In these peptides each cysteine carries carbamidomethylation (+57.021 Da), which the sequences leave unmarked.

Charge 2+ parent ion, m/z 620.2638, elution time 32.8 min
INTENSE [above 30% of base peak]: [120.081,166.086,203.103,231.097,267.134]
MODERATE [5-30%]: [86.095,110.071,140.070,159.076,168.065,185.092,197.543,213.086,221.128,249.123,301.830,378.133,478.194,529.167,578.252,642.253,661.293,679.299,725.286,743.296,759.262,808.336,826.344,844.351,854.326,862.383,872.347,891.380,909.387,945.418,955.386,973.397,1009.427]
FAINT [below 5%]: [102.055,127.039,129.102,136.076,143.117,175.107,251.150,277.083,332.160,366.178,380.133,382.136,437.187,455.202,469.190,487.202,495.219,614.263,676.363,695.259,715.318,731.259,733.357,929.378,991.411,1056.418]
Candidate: TEM(+15.99)EDHLTTF - high, 99%
Formula: C52H78N12O21S | Monoisotopic mass: 1238.5125 Da | Share of listed intensity explained: 69% | Bond coverage: 7 of 9 | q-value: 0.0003 | Protein: Peptide hydrolase (SMACR_01126, A0A8S8ZU21) | Specificity: one end was not made by the enzyme | Order taken from the database: T1-E2, D5-H6
Annotation: 86.095 -> immonium L/I | 102.055 -> immonium E | 110.071 -> immonium H | 120.081 -> immonium F | 166.086 -> y1 | 203.103 -> a2 | 213.086 -> b2-H2O | 231.097 -> b2 | 249.123 -> y2-H2O | 251.150 -> HL internal | 267.134 -> y2 | 277.083 -> EM(+15.99) internal | 366.178 -> DHL internal | 378.133 -> b3 | 380.133 -> b6²⁺ | 382.136 -> EDH internal | 478.194 -> b8-H2O²⁺ | 487.202 -> b8²⁺ | 495.219 -> EDHL internal | 695.259 -> b6-CH4SO | 733.357 -> y6 | 759.262 -> b6 | 844.351 -> a7 | 854.326 -> b7-H2O | 872.347 -> b7 | 955.386 -> b8-H2O | 973.397 -> b8 | 991.411 -> y8-H2O | 1009.427 -> y8 | 1056.418 -> b9-H2O

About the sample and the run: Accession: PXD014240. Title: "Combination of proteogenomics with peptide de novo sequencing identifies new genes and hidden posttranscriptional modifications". Origin (species): Sordaria macrospora. Conditions of this sample: strain: R19027 (wild type); genotype: wild type; genome: PRJNA391581; material: mycelium; time: 7 days; medium: BMM liquid medium; method: trypsin digestion, pH 8. The peptides result from digestion with trypsin.